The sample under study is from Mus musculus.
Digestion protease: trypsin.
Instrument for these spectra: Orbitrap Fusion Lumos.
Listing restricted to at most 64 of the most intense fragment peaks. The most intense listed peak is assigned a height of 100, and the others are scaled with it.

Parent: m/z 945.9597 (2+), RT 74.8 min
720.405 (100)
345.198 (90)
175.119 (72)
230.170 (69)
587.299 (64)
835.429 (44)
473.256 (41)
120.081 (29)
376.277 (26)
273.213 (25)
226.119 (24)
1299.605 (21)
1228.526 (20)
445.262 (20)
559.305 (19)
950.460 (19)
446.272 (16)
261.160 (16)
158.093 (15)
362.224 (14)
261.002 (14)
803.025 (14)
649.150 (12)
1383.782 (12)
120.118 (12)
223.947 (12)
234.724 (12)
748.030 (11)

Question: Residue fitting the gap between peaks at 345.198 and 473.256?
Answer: The gap comes to 128.058. The residue that fits is glutamine (Q), residue mass 128.059.

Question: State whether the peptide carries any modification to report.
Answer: Yes: a TMT 6/10/11-plex tag on the N-terminus.

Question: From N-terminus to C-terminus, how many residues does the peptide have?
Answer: Residue count: 14.

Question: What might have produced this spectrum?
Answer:
- (tmt)-DQNPQEDDGVFIER 99%

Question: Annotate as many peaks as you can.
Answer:
- y1, 175.119
- y6, 720.405
- y7, 835.429
- y8, 950.460
- b1, 345.198
- b2, 473.256
- b3, 587.299
- b9, 1228.526
- y1-NH3, 158.093
- a2, 445.262
- a3, 559.305
- PQ internal, 226.119
- FI internal, 261.160
- imm F, 120.081
- whole tag, 230.170

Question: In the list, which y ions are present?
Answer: y1, y6, y7 and y8.

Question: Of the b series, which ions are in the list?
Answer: b1, b2, b3 and b9.